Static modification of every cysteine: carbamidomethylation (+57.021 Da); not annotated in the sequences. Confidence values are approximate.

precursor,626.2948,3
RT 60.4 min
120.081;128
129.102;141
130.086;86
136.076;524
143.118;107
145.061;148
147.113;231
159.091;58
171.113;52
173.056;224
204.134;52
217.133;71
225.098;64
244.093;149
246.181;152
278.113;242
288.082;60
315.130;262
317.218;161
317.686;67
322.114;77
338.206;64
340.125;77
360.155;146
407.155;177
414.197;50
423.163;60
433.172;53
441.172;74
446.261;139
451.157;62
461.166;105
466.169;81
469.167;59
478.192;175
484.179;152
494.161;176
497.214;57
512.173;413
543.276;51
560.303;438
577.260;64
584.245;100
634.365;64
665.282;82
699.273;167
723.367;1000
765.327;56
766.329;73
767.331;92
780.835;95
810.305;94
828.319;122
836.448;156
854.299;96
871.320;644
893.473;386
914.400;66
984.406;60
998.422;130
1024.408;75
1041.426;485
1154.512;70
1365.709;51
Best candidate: [Carbamyl]-EDSHPFDLGLYNEAVK
Conf.: confident
Also possible: n/a
Modified residues: carbamylation on the N-terminus
Share of listed intensity explained: 79%
Backbone bonds with an ion: 12 of 15
Neutral mass: 1875.863 Da
Annotated peaks: imm(F) at 120.08, y1-H2O at 129.10, y1-NH3 at 130.09, imm(Y) at 136.08, int(LG-CO) at 143.12, a1 at 145.06, y1 at 147.11, int(LG) at 171.11, b1 at 173.06, int(SH) at 225.10, int(NE) at 244.09, y2 at 246.18, int(YN) at 278.11, b2 at 288.08, int(NEA) at 315.13, y3 at 317.22, int(DSH-H2O) at 322.11, int(DSH) at 340.13, int(PFD) at 360.16, int(YNE) at 407.16, int(NEAV) at 414.20, y4 at 446.26, int(YNEA) at 478.19, a4 at 484.18, b4-H2O at 494.16, int(HPFD) at 497.21, b4 at 512.17, y5-NH3 at 543.28, y5 at 560.30, y6 at 723.37, b13++ at 780.84, y7 at 836.45, b7 at 871.32, y8 at 893.47, b8 at 984.41, b9 at 1041.43, b10 at 1154.51, y12 at 1365.71

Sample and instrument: Material from Homo sapiens was analysed. Experimental condition: clinical group: histologically normal; time: adult; material: CD4+ T cells; extract: basic reversed-phase peptide fractionation; method: basic reversed-phase fractionation, LTQ Orbitrap Elite; fraction: 05. Proteins were proteolysed with trypsin. The fragments were produced by HCD.